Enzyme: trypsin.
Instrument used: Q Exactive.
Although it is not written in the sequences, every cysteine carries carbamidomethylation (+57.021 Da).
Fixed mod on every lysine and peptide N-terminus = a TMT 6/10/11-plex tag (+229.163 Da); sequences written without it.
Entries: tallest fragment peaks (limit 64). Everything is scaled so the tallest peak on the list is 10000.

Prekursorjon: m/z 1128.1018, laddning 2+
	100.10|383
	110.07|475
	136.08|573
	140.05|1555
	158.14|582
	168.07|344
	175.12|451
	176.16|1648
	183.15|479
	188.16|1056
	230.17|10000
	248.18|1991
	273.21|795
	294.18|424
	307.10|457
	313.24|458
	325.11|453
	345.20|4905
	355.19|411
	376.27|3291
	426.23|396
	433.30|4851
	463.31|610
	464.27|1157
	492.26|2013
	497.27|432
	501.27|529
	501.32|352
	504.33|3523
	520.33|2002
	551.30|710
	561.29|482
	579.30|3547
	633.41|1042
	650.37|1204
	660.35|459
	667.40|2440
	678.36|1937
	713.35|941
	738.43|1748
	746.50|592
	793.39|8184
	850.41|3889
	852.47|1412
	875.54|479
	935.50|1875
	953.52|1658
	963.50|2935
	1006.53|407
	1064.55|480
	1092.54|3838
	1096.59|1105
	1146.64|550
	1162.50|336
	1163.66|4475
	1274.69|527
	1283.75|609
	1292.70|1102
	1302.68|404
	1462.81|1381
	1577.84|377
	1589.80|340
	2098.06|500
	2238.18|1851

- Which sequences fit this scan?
  DFSVDGIEPLTNAYAGK
Conf.: confident

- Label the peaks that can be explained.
  y1 (376.27), y2 (433.30), y3 (504.33), y4 (667.40), y5 (738.43), y6 (852.47), y7 (953.52), y9 (1163.66), y10 (1292.70), y12 (1462.81), y13 (1577.84), b1 (345.20), b2 (492.26), b3 (579.30), b4 (678.36), b5 (793.39), b6 (850.41), b7 (963.50), b8 (1092.54), b10 (1302.68), y4-NH3 (650.37), y10-H2O (1274.69), b3-H2O (561.29), b4-H2O (660.35), a2 (464.27), a3 (551.30), a7 (935.50), a8 (1064.55), int(PLTN) (426.23), int(PLTNA) (497.27), Y immonium (136.08), tag ion (230.17)